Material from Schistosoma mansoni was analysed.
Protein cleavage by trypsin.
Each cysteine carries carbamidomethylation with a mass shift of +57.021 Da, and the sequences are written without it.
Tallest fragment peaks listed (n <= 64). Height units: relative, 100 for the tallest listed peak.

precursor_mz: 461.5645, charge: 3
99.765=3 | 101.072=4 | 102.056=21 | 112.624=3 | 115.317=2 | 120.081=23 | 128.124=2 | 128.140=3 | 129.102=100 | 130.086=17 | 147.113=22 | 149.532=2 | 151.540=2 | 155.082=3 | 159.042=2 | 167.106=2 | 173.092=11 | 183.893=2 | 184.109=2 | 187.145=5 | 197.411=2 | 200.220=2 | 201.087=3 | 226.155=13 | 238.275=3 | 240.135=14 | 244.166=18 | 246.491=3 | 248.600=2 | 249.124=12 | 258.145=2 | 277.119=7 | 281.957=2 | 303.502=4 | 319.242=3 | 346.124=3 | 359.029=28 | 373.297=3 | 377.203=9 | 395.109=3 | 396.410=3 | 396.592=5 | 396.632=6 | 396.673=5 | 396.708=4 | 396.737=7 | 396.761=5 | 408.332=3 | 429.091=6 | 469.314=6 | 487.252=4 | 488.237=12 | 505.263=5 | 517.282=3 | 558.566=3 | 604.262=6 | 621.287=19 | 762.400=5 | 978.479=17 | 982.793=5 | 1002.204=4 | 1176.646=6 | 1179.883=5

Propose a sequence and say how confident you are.
1. KFETDEKQTEK | 99%

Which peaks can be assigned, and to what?
y1-H2O	129.102
Imm-F	120.081
y1	147.113
Imm-E	102.056
b5	621.287
y1-NH3	130.086
y8	978.479
y4-NH3	488.237
y3	377.203
b5-NH3	604.262
y4	505.263
y6	762.400
Imm-Q	101.072
y4-H2O	487.252
internal ETD	346.124
y2-H2O	258.145